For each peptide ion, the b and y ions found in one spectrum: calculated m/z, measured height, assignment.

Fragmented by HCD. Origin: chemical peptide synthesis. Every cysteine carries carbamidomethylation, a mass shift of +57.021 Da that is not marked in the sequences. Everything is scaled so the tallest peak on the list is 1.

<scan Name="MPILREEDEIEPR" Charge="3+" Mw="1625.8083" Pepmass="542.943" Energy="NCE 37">
<MZ>175.119 229.101 272.172 342.185 401.214 514.298 586.781 643.323 699.865 748.391 758.368 887.411 984.482 1016.453 1113.525 1226.609</MZ>
<I>0.180 0.030 1.000 0.030 0.060 0.120 0.060 0.680 0.510 0.810 0.060 0.030 0.020 0.060 0.020 0.020</I>
<assignment>"y1" "b2" "y2" "b3" "y3" "y4" "y9++" "y10++" "y11++" "y12++" "y6" "y7" "b8" "y8" "b9" "b10"</assignment>
</scan>

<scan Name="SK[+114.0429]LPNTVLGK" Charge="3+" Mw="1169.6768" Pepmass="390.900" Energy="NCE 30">
<MZ>147.113 204.134 317.218 330.177 364.719 416.287 443.261 540.314 631.377 654.357 728.430 755.405</MZ>
<I>0.460 0.960 1.000 0.330 0.160 0.250 0.580 0.040 0.150 0.140 0.180 0.090</I>
<assignment>"y1" "y2" "y3" "b2" "y7++" "y4" "b3" "b4" "y6" "b5" "y7" "b6"</assignment>
</scan>

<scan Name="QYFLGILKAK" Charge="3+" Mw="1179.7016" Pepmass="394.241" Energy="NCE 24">
<MZ>147.113 218.150 230.168 286.710 292.129 315.221 346.245 371.763 439.198 445.297 459.329 517.805 526.829 572.413 609.303 629.434 742.519</MZ>
<I>0.057 0.171 0.157 0.114 0.043 0.571 0.286 0.471 0.043 0.529 0.986 0.071 0.057 0.157 0.057 1.000 0.171</I>
<assignment>"y1" "y2" "y4++" "y5++" "b2" "y6++" "y3" "y7++" "b3" "y8++" "y4" "b9++" "y9++" "y5" "b5" "y6" "y7"</assignment>
</scan>

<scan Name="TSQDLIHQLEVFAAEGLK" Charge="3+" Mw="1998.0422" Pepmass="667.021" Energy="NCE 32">
<MZ>147.113 189.087 260.197 317.218 368.205 432.173 446.261 462.233 517.298 538.803 583.296 588.335 671.362 727.904 735.404 784.446 795.400 834.472 841.959 905.989 923.458 949.505 963.515 1076.599 1165.585 1204.657 1264.653 1341.716</MZ>
<I>0.160 0.470 0.110 0.320 0.060 0.100 0.180 0.030 0.350 0.030 0.100 0.570 0.600 0.140 1.000 0.150 0.050 0.590 0.460 0.330 0.180 0.290 0.520 0.360 0.210 0.270 0.050 0.210</I>
<assignment>"y1" "b2" "y2" "y3" "y7++" "b4" "y4" "b8++" "y5" "y10++" "b10++" "y6" "y12++" "y13++" "y7" "y14++" "b7" "y8" "y15++" "y16++" "b8" "y17++" "y9" "y10" "b10" "y11" "b11" "y12"</assignment>
</scan>

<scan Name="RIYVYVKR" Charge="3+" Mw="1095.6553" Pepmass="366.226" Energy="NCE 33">
<MZ>175.119 201.645 270.192 283.176 303.214 348.197 402.282 433.256 532.324 565.346 664.414 695.388 827.477</MZ>
<I>0.530 0.030 0.470 0.070 0.450 0.020 0.760 1.000 0.530 0.770 0.090 0.130 0.020</I>
<assignment>"y1" "y3++" "b2" "y4++" "y2" "b5++" "y3" "b3" "b4" "y4" "y5" "b5" "y6"</assignment>
</scan>